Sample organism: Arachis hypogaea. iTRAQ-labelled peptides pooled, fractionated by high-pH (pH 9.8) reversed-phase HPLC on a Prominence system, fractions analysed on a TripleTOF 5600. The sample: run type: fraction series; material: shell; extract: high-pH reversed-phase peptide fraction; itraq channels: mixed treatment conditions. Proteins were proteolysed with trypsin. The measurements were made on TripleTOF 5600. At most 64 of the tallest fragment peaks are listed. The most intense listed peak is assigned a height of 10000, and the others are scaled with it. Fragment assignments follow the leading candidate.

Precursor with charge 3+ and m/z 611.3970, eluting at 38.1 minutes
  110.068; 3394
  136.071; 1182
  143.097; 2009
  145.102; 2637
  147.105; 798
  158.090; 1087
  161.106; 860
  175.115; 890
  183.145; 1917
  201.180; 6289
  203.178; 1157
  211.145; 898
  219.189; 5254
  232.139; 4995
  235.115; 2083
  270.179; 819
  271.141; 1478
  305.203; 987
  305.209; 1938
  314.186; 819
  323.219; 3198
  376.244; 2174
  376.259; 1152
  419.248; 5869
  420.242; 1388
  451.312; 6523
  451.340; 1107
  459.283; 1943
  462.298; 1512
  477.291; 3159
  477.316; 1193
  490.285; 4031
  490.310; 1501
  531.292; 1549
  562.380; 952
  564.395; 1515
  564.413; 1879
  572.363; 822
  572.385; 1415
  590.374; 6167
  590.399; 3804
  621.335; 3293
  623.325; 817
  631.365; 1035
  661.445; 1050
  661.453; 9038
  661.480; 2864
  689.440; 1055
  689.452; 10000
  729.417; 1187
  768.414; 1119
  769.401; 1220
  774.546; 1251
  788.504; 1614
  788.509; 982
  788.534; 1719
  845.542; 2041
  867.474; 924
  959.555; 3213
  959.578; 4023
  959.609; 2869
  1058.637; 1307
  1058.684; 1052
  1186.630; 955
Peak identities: 451.312 [y1 +K[+304.2054]], 564.395 [y2 +L], 661.453 [y3 +P], 774.546 [y4 +L], 572.363 [y8++], 376.244 [b1 +[+304.2054]-A], 477.291 [b2 +T], 590.374 [b3 +L], 689.452 [b4 +V], 788.509 [b5 +V], 845.542 [b6 +G], 959.578 [b7 +N], 1058.637 [b8 +V], 459.283 [b2-H2O], 562.380 [a3], 661.445 [a4], 305.209 [intact tag]
Shortlist:
* [+304.2054]-ATLVVGNVLPLK[+304.2054], probability 0.99
PTMs: an iTRAQ 8-plex tag on the N-terminus and an iTRAQ 8-plex tag on K12 | Backbone bonds with an ion: 11 of 11 | Protein: Uncharacterized protein (Ahy_A02g006443, A0A445ALA3) | Protein positions: 94-105 | Taxon: Arachis hypogaea | Order not fixed by the main ion series: none